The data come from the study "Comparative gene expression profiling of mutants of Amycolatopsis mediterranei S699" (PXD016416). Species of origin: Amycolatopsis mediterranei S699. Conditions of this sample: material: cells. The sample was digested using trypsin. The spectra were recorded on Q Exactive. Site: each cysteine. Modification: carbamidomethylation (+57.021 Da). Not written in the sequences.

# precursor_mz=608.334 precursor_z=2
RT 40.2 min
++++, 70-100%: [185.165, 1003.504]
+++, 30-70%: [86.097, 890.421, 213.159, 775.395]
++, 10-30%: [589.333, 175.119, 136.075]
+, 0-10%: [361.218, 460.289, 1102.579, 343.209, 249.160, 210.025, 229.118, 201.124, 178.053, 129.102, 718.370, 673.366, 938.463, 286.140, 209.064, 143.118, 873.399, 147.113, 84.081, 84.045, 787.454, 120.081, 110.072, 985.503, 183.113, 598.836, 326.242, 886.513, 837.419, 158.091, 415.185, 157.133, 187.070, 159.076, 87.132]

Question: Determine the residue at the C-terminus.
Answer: R (arginine).

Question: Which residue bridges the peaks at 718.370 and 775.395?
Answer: The gap amounts to 57.025; the matching residue is glycine (G) at residue mass 57.021.

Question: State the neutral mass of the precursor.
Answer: Result 1214.653 Da; calc: (m/z − 1.00728) × 2.

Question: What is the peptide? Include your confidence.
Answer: LVLDGEEVSVR (confident)

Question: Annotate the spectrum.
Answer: a2 185.165, y9 1003.504, imm(L/I) 86.097, y8 890.421, b2 213.159, y7 775.395, y5 589.333, y1 175.119, y3 361.218, y4 460.289, y10 1102.579, y3-H2O 343.209, LD internal 229.118, LD-CO internal 201.124, y6 718.370, LDG internal 286.140, y8-NH3 873.399, imm(E-H2O) 84.045, y9-H2O 985.503, b3 326.242, y1-NH3 158.091, LDGE internal 415.185, GE internal 187.070, GE-CO internal 159.076

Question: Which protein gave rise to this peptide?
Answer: UDP-N-acetylmuramate--L-alanine ligase (murC, A0A9R0P262), residues 271 to 281.

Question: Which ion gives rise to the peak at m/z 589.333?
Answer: Identity of m/z 589.333: y5 - the last 5 residues (EVSVR), charge 1+.

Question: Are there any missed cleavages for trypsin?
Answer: No site was missed.